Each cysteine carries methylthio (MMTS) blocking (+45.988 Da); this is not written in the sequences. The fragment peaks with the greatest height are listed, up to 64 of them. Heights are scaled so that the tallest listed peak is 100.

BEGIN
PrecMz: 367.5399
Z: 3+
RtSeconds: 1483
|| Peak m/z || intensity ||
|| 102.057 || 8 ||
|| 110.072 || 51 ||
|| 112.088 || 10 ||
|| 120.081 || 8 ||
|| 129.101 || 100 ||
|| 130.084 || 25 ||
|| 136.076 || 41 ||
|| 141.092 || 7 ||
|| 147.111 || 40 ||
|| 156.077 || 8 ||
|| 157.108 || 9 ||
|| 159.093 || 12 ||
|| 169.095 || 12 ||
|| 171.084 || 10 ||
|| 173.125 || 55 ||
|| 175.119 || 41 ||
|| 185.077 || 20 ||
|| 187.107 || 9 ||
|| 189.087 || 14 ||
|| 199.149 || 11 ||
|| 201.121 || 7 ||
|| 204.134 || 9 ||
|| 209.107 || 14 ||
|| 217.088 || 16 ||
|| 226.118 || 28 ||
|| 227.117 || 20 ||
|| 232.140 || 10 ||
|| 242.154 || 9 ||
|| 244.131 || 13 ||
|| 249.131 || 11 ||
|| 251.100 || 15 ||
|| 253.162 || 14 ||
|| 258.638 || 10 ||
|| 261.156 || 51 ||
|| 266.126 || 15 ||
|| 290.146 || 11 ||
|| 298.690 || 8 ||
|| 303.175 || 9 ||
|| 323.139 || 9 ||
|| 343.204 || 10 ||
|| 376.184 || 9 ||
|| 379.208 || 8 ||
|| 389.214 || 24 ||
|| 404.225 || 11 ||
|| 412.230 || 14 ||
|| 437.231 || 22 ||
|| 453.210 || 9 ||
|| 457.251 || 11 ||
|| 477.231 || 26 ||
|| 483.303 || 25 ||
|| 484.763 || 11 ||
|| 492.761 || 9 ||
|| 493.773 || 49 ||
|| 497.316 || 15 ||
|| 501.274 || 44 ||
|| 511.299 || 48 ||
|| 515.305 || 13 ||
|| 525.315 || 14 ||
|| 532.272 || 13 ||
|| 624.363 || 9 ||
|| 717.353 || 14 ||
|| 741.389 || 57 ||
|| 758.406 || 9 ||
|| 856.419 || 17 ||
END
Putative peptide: VSRPAITDNK
Reliability: 0.99
Theoretical neutral mass: 1099.5986 Da; Mass error: -0.6 ppm; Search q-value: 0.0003
Peak annotations:
- imm. R-NH3, 112.088
- y1-H2O, 129.101
- y1-NH3, 130.084
- y1, 147.111
- b2-H2O, 169.095
- b2, 187.107
- y2-NH3, 244.131
- y2, 261.156
- b3, 343.204
- y3, 376.184
- int(SRPA), 412.230
- y4, 477.231
- a5, 483.303
- y9-NH3++, 492.761
- y9++, 501.274
- b5, 511.299
- y7, 758.406

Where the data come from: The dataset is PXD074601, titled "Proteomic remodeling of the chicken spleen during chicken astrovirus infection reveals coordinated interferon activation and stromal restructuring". Derived from Gallus gallus. Proteins were digested with trypsin. Instrument of acquisition: Q Exactive.